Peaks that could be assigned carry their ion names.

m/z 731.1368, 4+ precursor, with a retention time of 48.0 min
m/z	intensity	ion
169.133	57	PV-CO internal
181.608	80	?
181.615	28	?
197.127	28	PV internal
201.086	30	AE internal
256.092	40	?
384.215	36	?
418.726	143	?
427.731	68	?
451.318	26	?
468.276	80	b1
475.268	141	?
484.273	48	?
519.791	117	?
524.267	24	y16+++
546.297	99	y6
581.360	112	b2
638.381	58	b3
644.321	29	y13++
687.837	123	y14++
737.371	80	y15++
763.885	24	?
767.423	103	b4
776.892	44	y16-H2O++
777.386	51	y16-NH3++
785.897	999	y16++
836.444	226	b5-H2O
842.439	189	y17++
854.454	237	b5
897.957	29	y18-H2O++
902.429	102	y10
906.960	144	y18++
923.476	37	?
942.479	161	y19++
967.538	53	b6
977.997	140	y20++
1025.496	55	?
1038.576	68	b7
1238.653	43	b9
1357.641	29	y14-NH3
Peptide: (+304.21)-YIGESLAAELPVSTQRPGSDTVGGGR 99%
Calculated mass: 2920.5215 Da; Cleavages seen: 15 of 25; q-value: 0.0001; Protein match: Germinal-center associated nuclear protein (MCM3AP, O60318); Organism: Homo sapiens; Precursor neutral mass: 2920.518 Da; Order taken from the database: T14-R16, P17-D20, T21-R26

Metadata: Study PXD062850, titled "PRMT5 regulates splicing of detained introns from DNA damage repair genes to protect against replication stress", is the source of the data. Derived from Homo sapiens. Conditions of this sample: material: Merkel cell carcinoma cells. The proteins were cleaved with trypsin. Mass spectrometer: Orbitrap Eclipse. Fragmentation method: HCD.